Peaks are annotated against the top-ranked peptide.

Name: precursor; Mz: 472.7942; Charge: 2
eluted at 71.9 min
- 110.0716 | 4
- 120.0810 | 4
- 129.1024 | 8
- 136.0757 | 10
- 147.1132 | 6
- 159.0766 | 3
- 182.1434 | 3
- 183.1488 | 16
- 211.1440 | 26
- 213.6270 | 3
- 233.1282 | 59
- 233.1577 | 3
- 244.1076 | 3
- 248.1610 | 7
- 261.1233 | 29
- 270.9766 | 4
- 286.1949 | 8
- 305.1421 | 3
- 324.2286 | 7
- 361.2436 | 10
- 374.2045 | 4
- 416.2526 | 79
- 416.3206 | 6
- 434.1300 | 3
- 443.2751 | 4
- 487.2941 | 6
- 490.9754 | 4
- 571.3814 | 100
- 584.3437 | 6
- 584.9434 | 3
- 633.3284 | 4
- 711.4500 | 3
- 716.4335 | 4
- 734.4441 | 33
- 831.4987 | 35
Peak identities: 147.1132 (y1+ +K); 248.1610 (y2+ +T); 361.2436 (y3+ +I); 571.3814 (y5+ +PL); 286.1949 (y5++); 734.4441 (y6+ +Y); 831.4987 (y7+ +P); 416.2526 (y7++); 211.1440 (b2+ +IP); 374.2045 (b3+ +Y); 584.3437 (b5+ +PL); 129.1024 (y1-H2O+); 716.4335 (y6-H2O+); 183.1488 (a2+); 233.1282 (int(PY-CO)); 261.1233 (int(PY)); 324.2286 (int(PLI)); 487.2941 (int(YPLI)); 136.0757 (Imm-Y)
Best hit: IPYPLITK
Confidence: 99%
Modified residues: none | Calculated monoisotopic mass: 943.5743 Da | Precursor mass error: -0.4 ppm | Bonds covered: 6 of 7 | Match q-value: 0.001 | From protein: RNA-binding protein 25 (RBM25, P49756) | Position in protein: 254-261 | Taxon: Homo sapiens | Cleavage: one end was not made by the enzyme | Order not fixed by the main ion series: P4-L5

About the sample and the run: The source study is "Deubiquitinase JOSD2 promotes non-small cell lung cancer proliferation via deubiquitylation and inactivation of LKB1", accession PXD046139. Derived from Homo sapiens. Recorded for this sample: material: cell lysate affinity pull-down. Digested with trypsin. The measurements used Q Exactive Plus as the mass spectrometer and HCD for fragmentation.